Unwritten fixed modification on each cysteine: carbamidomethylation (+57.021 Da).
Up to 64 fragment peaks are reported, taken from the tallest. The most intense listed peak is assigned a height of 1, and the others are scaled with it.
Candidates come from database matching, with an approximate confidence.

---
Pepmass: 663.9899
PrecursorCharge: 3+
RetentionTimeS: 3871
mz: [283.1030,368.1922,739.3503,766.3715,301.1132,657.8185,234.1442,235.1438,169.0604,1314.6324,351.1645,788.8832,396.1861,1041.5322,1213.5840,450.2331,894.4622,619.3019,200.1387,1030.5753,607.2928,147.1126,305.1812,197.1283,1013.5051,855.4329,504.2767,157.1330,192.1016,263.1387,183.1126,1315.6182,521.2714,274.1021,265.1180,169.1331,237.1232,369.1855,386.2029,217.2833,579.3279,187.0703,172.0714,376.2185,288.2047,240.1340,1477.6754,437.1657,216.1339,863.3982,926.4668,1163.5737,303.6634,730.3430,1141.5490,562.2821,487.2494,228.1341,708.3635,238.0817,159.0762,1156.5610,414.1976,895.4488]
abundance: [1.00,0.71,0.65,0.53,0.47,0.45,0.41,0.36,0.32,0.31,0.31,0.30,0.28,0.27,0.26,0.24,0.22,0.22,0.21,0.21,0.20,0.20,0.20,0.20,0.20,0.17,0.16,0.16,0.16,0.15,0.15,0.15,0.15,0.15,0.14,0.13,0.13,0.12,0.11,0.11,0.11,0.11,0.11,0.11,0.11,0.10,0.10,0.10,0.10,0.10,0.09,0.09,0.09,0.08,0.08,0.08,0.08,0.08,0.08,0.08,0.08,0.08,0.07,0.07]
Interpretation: EGNIVYTGDFKFDQAASK
Reliability: very high
Precursor error: -0.1 ppm
Bonds covered: 16 of 17
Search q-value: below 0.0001
Source protein: Ribonuclease J (rnj, A0AAX1K353)
Location: 152-169
Peak labels:
y1 147.1126
a2 159.0762
b2-H2O 169.0604
GN internal 172.0714
b2 187.0703
NI-CO internal 200.1387
y2-H2O 216.1339
NI internal 228.1341
y2 234.1442
VY-CO internal 235.1438
YT-CO internal 237.1232
VY internal 263.1387
YT internal 265.1180
TGD internal 274.1021
b3-H2O 283.1030
b3 301.1132
y3 305.1812
y4 376.2185
a4 386.2029
b4-H2O 396.1861
b4 414.1976
YTGD internal 437.1657
y5-NH3 487.2494
y5 504.2767
y9^2 521.2714
y11^2 607.2928
y6 619.3019
y12^2 657.8185
y13-H2O^2 730.3430
y13^2 739.3503
y7 766.3715
y14^2 788.8832
y8 894.4622
y9 1041.5322
y10 1156.5610
y11 1213.5840
y12 1314.6324

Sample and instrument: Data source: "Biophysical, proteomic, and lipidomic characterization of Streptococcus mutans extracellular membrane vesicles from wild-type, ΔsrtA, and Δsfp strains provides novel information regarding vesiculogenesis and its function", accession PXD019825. The biological source of the sample is Streptococcus mutans serotype C. Sample conditions: material: cytoplasmic membrane; medium: Terleckyj defined medium; genotype: wild type. Protein digestion was performed with trypsin. Mass spectrometer used: Q Exactive HF.